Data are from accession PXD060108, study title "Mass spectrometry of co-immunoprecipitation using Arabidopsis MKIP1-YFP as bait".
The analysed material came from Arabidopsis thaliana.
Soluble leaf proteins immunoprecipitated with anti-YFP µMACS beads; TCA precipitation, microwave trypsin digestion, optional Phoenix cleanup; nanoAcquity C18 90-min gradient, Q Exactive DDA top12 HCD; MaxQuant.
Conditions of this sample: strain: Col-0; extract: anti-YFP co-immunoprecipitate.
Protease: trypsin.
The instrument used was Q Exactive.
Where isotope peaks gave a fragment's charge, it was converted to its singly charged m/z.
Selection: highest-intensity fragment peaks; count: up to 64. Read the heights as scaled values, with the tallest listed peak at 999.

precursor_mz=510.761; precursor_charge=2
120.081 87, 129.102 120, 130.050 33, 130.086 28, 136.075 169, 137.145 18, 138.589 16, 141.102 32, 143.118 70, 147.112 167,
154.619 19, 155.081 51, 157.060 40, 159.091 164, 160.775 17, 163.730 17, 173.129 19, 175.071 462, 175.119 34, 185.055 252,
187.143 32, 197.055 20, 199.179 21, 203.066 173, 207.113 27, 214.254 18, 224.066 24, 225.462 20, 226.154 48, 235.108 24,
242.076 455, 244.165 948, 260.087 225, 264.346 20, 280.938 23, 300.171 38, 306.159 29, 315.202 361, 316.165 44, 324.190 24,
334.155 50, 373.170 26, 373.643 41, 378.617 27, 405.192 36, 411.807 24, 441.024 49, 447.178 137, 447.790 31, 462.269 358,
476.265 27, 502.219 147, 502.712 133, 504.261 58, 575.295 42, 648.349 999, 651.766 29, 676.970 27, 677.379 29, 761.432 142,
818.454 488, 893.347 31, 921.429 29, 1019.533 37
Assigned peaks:
120.081	Imm-F
129.102	y1-H2O
130.086	y1-NH3
147.112	y1
159.091	Imm-W
175.071	a2
185.055	b2-H2O
203.066	b2
226.154	y2-H2O
242.076	b3-H2O
244.165	y2
260.087	b3
300.171	internal-LW
306.159	internal-WF-CO
315.202	y3
316.165	y5-NH3^2
334.155	internal-WF
373.170	b4
405.192	internal-WFA
462.269	y4
504.261	internal-GLWF
648.349	y5
761.432	y6
818.454	y7
Top hit: DSGLWFAPK (confidence 0.99)
Formula: C49H69N11O13 | Monoisotopic mass: 1019.5076 Da | Matched intensity: 78% | Cleavages seen: 7 of 8 | Precursor neutral mass: 1019.507 Da